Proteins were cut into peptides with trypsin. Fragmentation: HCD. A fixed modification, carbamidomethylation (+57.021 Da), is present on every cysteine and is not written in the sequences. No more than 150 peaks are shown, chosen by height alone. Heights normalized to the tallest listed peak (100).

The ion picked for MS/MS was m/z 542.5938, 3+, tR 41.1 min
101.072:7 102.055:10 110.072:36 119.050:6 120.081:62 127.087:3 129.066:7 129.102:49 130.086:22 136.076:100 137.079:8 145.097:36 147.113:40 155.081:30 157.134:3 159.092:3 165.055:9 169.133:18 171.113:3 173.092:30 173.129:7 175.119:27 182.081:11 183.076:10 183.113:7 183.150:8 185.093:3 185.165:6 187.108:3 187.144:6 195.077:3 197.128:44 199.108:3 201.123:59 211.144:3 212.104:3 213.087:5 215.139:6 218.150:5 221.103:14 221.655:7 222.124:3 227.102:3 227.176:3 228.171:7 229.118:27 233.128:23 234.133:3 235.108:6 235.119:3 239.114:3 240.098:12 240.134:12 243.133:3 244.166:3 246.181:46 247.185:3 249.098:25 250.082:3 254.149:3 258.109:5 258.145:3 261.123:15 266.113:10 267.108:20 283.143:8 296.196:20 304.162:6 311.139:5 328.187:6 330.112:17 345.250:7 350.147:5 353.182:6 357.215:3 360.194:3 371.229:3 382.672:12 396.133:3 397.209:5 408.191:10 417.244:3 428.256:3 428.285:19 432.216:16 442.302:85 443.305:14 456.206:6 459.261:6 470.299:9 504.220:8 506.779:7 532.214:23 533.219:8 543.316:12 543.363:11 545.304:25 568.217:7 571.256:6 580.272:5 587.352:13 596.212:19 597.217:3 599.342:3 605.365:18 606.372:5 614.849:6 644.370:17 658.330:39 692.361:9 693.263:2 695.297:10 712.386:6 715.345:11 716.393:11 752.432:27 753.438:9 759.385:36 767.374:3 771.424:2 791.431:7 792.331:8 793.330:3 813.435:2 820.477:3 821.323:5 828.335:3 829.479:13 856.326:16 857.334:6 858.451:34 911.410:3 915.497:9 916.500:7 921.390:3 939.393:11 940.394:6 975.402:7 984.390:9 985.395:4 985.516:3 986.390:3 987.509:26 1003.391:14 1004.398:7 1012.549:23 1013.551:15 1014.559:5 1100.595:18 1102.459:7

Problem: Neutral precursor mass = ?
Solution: 1624.760 Da, the result of (m/z minus 1.00728) times 3.

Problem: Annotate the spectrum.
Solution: a1 = 102.055, immonium H = 110.072, immonium F = 120.081, y1-H2O = 129.102, y1-NH3 = 130.086, immonium Y = 136.076, immonium Y isotope = 137.079, y1 = 147.113, a2 = 173.092, y3 2+ = 173.129, b2-H2O = 183.076, y4 2+ = 221.655, y2-H2O = 228.171, y2 = 246.181, y2 isotope = 247.185, internal-PVV = 296.196, b3-H2O = 330.112, y3 = 345.250, internal-YPV = 360.194, internal-PYF = 408.191, y4 = 442.302, y4 isotope = 443.305, internal-YPVV = 459.261, y8 2+ = 506.779, internal-PYFY = 571.256, b5-H2O = 596.212, b5-H2O isotope = 597.217, y5 = 605.365, y5 isotope = 606.372, b6-H2O = 693.263, y6 = 752.432, y6 isotope = 753.438, internal-PYFYPV = 767.374, b7-H2O = 856.326, b7-H2O isotope = 857.334, y7 = 915.497, y7 isotope = 916.500, b8-H2O = 1003.391, b8-H2O isotope = 1004.398, y8 = 1012.549, y8 isotope = 1013.551, y8 2nd isotope = 1014.559

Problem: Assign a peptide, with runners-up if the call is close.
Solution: EAM[Oxidation]EHPYFYPVVK
P(correct): 99%
Also possible: n/a

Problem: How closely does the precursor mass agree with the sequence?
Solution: The error is 0.0 ppm relative to the theoretical m/z of 542.5938.

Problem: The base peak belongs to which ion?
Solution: The annotation at m/z 136.076 is immonium Y, which stands for the immonium ion of tyrosine.